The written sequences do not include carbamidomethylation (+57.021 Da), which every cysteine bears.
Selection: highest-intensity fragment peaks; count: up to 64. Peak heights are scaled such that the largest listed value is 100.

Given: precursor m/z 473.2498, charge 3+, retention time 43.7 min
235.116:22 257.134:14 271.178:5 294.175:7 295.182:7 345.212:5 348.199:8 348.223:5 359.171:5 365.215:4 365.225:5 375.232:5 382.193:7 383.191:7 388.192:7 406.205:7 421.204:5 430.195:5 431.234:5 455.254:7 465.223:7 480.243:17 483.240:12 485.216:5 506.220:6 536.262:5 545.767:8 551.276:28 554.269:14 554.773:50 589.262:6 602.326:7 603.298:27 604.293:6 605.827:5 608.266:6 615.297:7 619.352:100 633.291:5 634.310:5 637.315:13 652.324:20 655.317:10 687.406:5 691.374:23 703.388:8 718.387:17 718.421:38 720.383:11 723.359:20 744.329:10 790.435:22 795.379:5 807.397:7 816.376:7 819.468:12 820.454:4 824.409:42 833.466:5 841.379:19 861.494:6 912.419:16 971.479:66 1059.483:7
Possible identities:
  VIPHFTATADAFK (0.99)
PTMs: none | Formula: C67H100N16O18 | Precursor mass error: -8.9 ppm | Intensity explained: 39% | Cleavages seen: 10 of 12 | From protein: Protein disulfide-isomerase A5 (PDIA5, Q14554) | Residues: 432-444 | Organism: Homo sapiens | Observed mass: 1416.728 Da | Residues the ladder does not order: V1-I2, F12-K13
Fragment ions:
294.18: y2
348.20: b6^2+
365.22: y3
421.20: int(FTAT)
480.24: y4
545.77: y10-H2O^2+
551.28: y5
554.27: int(PHFTA)
554.77: y10^2+
603.30: y11^2+
634.31: y6-H2O
652.32: y6
655.32: int(PHFTAT)
723.36: y7
807.40: y8-NH3
824.41: y8
971.48: y9

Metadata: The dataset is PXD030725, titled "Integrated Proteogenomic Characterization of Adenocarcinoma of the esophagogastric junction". The analysed material came from Homo sapiens. Recorded for this sample: material: esophagogastric junction tissue. Cleavage enzyme: trypsin. For these measurements the instrument was autoflex.